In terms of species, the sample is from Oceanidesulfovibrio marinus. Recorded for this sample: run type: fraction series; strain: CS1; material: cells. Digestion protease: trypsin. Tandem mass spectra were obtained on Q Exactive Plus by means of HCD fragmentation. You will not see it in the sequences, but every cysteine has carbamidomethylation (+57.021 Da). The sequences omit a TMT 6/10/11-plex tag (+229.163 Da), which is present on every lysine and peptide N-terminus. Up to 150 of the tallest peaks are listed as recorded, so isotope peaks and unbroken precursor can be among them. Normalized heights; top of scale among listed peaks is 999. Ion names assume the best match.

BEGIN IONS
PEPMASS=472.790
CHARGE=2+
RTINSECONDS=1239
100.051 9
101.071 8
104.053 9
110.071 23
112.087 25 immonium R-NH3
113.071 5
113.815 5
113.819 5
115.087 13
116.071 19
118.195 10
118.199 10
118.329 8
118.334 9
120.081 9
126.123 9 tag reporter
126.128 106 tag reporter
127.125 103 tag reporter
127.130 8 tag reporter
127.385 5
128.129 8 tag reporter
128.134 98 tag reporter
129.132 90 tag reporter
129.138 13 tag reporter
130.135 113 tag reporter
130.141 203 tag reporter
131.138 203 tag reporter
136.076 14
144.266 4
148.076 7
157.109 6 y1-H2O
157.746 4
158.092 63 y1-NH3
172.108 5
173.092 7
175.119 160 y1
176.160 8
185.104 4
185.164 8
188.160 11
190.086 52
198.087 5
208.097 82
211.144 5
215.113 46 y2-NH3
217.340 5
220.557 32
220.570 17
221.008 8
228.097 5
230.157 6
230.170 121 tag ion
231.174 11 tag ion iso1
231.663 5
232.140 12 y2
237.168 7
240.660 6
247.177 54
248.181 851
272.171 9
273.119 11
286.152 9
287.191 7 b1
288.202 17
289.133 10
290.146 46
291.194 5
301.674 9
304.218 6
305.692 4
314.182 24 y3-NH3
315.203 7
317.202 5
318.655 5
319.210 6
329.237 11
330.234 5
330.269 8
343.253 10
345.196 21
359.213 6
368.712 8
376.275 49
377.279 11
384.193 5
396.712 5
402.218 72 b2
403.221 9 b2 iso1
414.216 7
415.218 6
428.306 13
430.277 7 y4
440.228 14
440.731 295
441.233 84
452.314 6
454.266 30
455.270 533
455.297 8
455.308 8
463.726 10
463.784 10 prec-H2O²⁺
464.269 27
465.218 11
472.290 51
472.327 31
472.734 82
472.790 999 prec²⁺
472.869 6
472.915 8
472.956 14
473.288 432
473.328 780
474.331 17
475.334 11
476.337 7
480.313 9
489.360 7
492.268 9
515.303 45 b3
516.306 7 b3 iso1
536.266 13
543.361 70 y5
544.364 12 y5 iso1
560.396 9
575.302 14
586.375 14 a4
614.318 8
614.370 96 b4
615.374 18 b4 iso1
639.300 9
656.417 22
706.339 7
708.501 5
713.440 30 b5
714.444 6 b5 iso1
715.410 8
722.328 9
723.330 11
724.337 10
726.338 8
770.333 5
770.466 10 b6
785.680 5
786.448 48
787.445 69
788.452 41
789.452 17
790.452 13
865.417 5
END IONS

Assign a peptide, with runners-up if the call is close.
1) GDLVVGR (95%)

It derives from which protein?
Phosphoenolpyruvate synthase (E8L03_12545, A0ABX6NI22), residues 794 to 800 (shared; other genes: 1).

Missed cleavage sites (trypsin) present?
There are none.

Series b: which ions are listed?
b1, b2, b3, b4, b5 and b6.

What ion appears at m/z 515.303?
The peak at m/z 515.303 belongs to b3, i.e. the first 3 residues (GDL), charge 1+.